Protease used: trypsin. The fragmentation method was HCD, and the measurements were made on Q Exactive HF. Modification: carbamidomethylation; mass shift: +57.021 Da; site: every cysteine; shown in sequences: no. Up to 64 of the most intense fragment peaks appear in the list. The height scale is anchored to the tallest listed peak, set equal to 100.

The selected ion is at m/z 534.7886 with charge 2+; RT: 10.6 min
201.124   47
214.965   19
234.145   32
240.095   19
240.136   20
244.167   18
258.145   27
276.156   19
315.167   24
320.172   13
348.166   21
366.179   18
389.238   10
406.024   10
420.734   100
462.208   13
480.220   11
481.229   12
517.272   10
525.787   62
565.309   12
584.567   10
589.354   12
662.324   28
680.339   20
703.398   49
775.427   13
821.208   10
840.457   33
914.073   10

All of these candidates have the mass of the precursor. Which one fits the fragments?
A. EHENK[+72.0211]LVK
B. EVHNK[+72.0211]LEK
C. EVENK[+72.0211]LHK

B
Count the b and y ions that match: 0 for A, 9 for B and 2 for C.

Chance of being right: 0.90
Matched peaks: y2 (276.156); y3 (389.238); y4 (589.354); y5 (703.398); y6 (840.457); y6²⁺ (420.734); b3 (366.179); b4 (480.220); b5 (680.339); y2-H2O (258.145); b3-H2O (348.166); b4-H2O (462.208); b5-H2O (662.324); a2 (201.124); prec-H2O²⁺ (525.787); internal-NK[+72.0211] (315.167); internal-HNK[+72.0211]L (565.309)